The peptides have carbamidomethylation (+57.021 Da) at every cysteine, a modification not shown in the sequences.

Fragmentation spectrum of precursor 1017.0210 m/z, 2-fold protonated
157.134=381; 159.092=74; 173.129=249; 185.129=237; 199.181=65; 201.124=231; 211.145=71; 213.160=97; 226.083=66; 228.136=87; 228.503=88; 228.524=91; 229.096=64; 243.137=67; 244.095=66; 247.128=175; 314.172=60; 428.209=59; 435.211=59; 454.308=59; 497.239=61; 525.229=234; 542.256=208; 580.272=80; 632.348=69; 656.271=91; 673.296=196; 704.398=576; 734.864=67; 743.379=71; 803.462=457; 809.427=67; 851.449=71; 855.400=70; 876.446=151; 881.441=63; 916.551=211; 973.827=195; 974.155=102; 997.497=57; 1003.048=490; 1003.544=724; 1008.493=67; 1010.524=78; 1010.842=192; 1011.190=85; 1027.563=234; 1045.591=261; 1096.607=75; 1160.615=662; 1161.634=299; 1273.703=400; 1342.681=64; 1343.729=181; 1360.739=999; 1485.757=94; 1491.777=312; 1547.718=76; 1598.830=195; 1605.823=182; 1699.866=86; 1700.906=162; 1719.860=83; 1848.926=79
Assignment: ALENNMSLDEIVRLTSID (prob. 99%)
Modifications: none; Error: +6.3 ppm; Explained intensity: 67%; Bond coverage: 15 of 17; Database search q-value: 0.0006; Protein match: Carbamoyl-phosphate synthase [ammonia], mitochondrial (Cps1, Q8C196); Location: 857-874; Taxon: Mus musculus; Termini: one end was not made by the enzyme
Annotated peaks: y2+ at 247.128; y4+ at 435.211; y6+ at 704.398; y7+ at 803.462; y8+ at 916.551; y9+ at 1045.591; y10+ at 1160.615; y11+ at 1273.703; y12+ at 1360.739; y13+ at 1491.777; y14+ at 1605.823; y15+ at 1719.860; y16+ at 1848.926; b2+ at 185.129; b3+ at 314.172; b4+ at 428.209; b5+ at 542.256; b6+ at 673.296; b13+ at 1485.757; b13++ at 743.379; b14+ at 1598.830; b15+ at 1699.866; y9-H2O+ at 1027.563; y12-NH3+ at 1343.729; b5-NH3+ at 525.229; b6-NH3+ at 656.271; b8-H2O+ at 855.400; b13-NH3++ at 734.864; a2+ at 157.134; precursor-NH3++ at 1008.493; int(SL-CO) at 173.129; int(SL) at 201.124; int(IV) at 213.160; int(EN-H2O) at 226.083; int(NN) at 229.096; int(EN) at 244.095

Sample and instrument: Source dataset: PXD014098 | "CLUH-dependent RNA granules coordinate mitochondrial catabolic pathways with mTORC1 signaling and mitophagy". Origin (species): Mus musculus. Digestion: trypsin. Peptides were fragmented with HCD and the spectra were recorded on Q Exactive.